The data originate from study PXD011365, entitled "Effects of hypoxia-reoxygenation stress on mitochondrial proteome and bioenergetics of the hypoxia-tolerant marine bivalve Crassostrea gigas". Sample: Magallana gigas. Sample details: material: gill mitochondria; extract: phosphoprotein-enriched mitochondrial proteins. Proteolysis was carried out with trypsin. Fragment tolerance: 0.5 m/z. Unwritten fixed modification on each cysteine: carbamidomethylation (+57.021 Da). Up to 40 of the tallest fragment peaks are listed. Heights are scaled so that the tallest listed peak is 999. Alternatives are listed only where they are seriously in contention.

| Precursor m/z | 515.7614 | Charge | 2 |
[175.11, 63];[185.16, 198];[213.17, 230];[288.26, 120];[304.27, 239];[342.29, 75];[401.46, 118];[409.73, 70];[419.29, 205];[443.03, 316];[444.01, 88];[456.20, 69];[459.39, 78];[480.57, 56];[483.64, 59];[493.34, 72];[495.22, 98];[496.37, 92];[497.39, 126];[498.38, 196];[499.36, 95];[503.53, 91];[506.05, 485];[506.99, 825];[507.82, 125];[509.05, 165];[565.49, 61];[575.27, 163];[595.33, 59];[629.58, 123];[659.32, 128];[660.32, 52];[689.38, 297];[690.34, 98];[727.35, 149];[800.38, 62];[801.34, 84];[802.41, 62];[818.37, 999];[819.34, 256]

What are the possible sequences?
#1 LVENGVDER	confident, 99%

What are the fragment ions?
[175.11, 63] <y1>;[185.16, 198] <a2>;[213.17, 230] <b2>;[288.26, 120] <y5(2+)>;[304.27, 239] <y2>;[342.29, 75] <b3>;[401.46, 118] <?>;[409.73, 70] <y7(2+)>;[419.29, 205] <y3>;[443.03, 316] <?>;[444.01, 88] <?>;[456.20, 69] <b4>;[459.39, 78] <y8(2+)>;[480.57, 56] <?>;[483.64, 59] <?>;[493.34, 72] <?>;[495.22, 98] <b5-H2O>;[496.37, 92] <?>;[497.39, 126] <?>;[498.38, 196] <?>;[499.36, 95] <?>;[503.53, 91] <?>;[506.05, 485] <?>;[506.99, 825] <prec-H2O(2+)>;[507.82, 125] <?>;[509.05, 165] <?>;[565.49, 61] <?>;[575.27, 163] <y5>;[595.33, 59] <b6-NH3>;[629.58, 123] <?>;[659.32, 128] <?>;[660.32, 52] <?>;[689.38, 297] <y6>;[690.34, 98] <y6 iso1>;[727.35, 149] <b7>;[800.38, 62] <y7-H2O>;[801.34, 84] <y7-NH3>;[802.41, 62] <?>;[818.37, 999] <y7>;[819.34, 256] <y7 iso1>

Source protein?
Multiple inositol polyphosphate phosphatase 1 (A0A8W8MSQ0), residues 103 to 111 (not unique: other genes encoding it, 2).

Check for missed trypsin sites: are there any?
No.

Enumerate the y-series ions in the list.
y1, y2, y3, y5, y6, y7 and y8.